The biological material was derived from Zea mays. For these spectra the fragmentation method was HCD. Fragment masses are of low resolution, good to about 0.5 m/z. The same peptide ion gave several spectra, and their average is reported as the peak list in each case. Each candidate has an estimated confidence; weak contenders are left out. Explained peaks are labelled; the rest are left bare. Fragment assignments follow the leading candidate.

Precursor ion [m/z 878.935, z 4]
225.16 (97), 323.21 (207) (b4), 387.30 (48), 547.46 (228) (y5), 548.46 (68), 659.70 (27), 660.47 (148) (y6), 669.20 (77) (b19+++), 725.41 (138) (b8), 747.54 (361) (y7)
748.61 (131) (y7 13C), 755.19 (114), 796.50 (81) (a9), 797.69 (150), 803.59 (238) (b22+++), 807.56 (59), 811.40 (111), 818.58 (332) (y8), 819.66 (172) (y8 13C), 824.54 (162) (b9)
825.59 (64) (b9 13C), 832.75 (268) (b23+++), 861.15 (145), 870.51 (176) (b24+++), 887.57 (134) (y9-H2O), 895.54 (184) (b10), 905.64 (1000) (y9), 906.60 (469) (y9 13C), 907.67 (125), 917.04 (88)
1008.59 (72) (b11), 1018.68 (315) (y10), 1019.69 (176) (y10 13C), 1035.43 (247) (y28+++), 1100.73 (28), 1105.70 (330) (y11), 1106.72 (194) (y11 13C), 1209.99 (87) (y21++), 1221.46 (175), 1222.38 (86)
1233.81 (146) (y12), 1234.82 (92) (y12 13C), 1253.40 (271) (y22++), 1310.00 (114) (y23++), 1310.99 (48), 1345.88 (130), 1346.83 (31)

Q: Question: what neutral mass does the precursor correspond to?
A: 3511.711 Da, obtained as 4 × (m/z − 1.00728).

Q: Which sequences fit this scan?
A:
1) GGAHSPFAVAISEEERHTQQM(ox)QSISASLASLTR [0.99]

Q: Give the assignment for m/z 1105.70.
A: m/z 1105.70 is identified as y11, representing the last 11 residues (SISASLASLTR), charge 1+.

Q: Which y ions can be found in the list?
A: y5, y6, y7, y8, y9, y10, y11, y12, y21, y22, y23 and y28.

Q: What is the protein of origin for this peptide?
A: Phosphoenolpyruvate carboxykinase (ATP) (Q9SLZ0), residues 63 to 95.